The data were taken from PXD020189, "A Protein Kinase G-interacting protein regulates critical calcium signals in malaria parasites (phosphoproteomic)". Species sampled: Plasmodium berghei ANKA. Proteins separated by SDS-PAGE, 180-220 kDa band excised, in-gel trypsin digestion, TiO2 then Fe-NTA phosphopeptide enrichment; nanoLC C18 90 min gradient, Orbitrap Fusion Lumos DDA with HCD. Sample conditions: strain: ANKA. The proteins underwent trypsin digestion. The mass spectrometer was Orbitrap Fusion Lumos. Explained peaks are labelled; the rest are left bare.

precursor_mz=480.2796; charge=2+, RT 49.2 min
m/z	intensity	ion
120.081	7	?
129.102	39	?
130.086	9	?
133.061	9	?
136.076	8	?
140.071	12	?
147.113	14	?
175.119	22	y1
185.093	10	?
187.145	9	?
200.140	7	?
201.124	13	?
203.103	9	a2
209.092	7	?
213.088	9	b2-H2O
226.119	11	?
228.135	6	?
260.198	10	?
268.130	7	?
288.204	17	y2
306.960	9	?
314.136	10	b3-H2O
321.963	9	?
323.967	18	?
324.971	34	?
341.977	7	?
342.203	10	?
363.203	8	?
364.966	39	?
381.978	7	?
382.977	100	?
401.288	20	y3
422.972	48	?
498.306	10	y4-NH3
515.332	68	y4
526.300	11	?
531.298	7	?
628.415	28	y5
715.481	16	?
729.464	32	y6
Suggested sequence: ETTLNIIR
Conf.: very high
Modified residues: none
Chemical formula: C41H74N12O14
Calculated mass: 958.5447 Da
Error: -0.1 ppm
From protein: NE-rich protein (PBANKA_0621300, A0A509AFF7)
Protein's organism: Plasmodium berghei
Order taken from the database: E1-T2